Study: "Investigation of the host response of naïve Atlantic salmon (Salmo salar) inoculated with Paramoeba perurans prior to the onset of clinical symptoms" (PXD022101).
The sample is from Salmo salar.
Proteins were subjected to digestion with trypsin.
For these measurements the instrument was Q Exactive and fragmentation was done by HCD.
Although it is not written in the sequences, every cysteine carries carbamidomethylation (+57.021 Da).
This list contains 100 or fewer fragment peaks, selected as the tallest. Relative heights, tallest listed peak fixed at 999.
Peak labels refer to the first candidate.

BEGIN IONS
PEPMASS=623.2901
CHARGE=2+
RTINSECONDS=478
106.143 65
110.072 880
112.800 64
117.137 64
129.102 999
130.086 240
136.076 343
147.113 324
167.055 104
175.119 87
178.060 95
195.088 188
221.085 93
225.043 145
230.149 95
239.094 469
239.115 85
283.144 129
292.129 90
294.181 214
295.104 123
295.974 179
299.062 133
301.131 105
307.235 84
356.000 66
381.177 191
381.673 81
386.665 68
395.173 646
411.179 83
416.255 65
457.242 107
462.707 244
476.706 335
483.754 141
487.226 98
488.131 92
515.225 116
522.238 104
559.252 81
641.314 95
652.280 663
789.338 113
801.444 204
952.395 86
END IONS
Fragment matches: 147.11 -> y1, 294.18 -> y2, 457.24 -> y3, 515.23 -> b4, 652.28 -> b5, 789.34 -> b6, 395.17 -> b6++, 952.40 -> b7, 476.71 -> b7++, 129.10 -> y1-H2O, 130.09 -> y1-NH3, 487.23 -> a4, 301.13 -> internal HY, 110.07 -> imm H, 136.08 -> imm Y
Peptide candidates: {"RDNEHHYFK": 0.98}
Molecular formula: C55H76N18O16
Bond coverage: 5 of 8
Source protein: C3/C5 convertase (LOC106602980, A0A1S3RH23)
Protein positions: 438-446
Observed mass: 1244.566 Da